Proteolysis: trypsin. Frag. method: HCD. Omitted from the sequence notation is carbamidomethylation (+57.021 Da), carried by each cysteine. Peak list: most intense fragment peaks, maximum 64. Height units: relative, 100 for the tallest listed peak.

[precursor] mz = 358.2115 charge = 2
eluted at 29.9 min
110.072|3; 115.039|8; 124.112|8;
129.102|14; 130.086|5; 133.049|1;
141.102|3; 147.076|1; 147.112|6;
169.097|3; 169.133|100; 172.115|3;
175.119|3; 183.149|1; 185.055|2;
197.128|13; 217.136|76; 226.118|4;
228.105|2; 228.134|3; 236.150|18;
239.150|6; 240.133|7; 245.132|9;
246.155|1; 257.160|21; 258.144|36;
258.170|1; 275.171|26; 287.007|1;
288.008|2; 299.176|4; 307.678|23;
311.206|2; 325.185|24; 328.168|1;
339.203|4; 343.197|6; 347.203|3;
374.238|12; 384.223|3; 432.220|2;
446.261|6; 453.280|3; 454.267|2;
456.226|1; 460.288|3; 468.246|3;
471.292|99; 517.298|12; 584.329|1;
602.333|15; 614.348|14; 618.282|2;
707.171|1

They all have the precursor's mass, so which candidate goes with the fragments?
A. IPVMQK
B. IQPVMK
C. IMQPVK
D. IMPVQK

IMPVQK, option D. Matching the b and y ions to the spectrum gives 3 for A, 3 for B, 5 for C and 7 for D.

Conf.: 99%
Labelled peaks: y1-H2O 129.102; y1-NH3 130.086; y1 147.112; int(PV-CO) 169.133; int(PV) 197.128; a2 217.136; int(VQ) 228.134; y4++ 236.150; b2 245.132; y2-H2O 257.160; y2-NH3 258.144; y2 275.171; int(PVQ) 325.185; int(MPV) 328.168; y3 374.238; y4-H2O 453.280; y4-NH3 454.267; int(MPVQ) 456.226; y4 471.292; y5 602.333